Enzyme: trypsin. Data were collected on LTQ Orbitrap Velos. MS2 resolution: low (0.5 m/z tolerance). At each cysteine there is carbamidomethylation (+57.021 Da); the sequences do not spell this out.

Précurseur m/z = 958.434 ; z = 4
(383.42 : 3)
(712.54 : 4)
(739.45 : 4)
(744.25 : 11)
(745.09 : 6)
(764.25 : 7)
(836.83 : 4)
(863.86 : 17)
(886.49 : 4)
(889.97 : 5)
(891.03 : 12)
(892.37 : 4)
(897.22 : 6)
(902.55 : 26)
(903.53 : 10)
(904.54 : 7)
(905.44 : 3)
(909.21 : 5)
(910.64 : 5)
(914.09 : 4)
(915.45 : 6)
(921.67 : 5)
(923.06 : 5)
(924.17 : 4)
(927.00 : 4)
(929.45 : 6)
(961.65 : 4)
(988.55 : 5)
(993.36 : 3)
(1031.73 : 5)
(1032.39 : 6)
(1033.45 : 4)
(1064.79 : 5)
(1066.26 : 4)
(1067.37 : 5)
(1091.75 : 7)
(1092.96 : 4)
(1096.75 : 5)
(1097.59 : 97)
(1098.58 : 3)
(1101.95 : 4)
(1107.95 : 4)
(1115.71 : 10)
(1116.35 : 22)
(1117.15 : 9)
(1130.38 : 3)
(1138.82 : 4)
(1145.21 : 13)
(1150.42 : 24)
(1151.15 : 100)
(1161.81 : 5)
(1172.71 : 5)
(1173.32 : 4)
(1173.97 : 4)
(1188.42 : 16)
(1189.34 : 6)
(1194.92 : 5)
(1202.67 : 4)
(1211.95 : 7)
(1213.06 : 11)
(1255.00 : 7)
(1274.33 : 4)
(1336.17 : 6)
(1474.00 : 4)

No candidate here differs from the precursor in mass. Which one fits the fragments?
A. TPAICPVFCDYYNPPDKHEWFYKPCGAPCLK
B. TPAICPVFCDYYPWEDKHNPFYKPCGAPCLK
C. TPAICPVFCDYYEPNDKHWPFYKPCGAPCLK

Result: A, TPAICPVFCDYYNPPDKHEWFYKPCGAPCLK. Matching the b and y ions to the spectrum gives 19 for A, 15 for B and 15 for C.

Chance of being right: 0.99
Interpreted peaks:
383.42: b(4)
739.45: b(7)
744.25: y(18)^3 or b(12)^2
886.49: b(8)
891.03: y(21)^3
902.55: y(8)
903.53: y(8)+i
1115.71: y(18)^2
1150.42: y(27)^3
1172.71: y(19)^2